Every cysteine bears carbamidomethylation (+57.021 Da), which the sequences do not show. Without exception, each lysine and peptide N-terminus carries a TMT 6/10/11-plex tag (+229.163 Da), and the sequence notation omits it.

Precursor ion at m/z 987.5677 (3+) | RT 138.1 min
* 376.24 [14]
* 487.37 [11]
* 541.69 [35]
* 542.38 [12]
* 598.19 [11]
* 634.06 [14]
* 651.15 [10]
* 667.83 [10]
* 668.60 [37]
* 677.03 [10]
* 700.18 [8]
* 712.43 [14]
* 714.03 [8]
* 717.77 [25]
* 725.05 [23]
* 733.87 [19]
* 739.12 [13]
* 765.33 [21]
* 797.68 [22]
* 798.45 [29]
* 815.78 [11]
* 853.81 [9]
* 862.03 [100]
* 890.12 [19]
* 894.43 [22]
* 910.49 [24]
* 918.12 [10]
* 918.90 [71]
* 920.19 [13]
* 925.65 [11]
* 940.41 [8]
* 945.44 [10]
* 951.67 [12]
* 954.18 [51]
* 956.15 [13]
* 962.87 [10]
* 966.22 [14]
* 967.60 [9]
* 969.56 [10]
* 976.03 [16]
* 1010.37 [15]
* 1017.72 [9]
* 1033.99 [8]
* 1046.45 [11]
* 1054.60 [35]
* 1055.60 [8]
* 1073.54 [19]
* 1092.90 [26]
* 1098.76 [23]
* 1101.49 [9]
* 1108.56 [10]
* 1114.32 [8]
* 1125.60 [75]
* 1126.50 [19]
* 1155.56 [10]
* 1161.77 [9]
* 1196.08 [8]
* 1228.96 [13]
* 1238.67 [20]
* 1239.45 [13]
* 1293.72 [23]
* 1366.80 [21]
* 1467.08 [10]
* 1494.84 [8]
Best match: LGKPIDIASIQQIACENFQK, probability 99%
Mods: only the fixed ones; Monoisotopic mass: 2959.6773 Da; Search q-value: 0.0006; Protein: dihydropyrimidine dehydrogenase (NADP(+)) (PAPYR_7651, A0ABQ8UI72); Position in protein: 144-163; Neutral mass: 2959.681 Da; Residues whose order the peaks leave open: L1-I5, I7-A8, S9-I10, F18-Q19
Fragment ions: 376.24 y1, 487.37 y2-NH3, 541.69 b6++, 634.06 b8++, 725.05 b10-H2O++, 733.87 b10++, 765.33 y4, 798.45 b11++, 862.03 b12++, 894.43 y5, 918.90 b13++, 940.41 y14++, 954.18 b14++, 967.60 b5, 1033.99 b15++, 1054.60 y6, 1055.60 y6 M+1, 1098.76 b16++, 1108.56 y7-NH3, 1125.60 y7, 1126.50 y7 M+1, 1155.56 b17++, 1238.67 y8, 1366.80 y9, 1467.08 b10, 1494.84 y10

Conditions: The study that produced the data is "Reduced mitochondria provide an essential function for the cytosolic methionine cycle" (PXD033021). Sample origin: Paratrimastix pyriformis. Conditions of this sample: material: cells; tmt channels: differential centrifugation subcellular fractions (LOPIT). The protease used was trypsin. Instrument = Orbitrap Fusion; fragmentation = CID. MS2 resolution: low (0.5 m/z tolerance).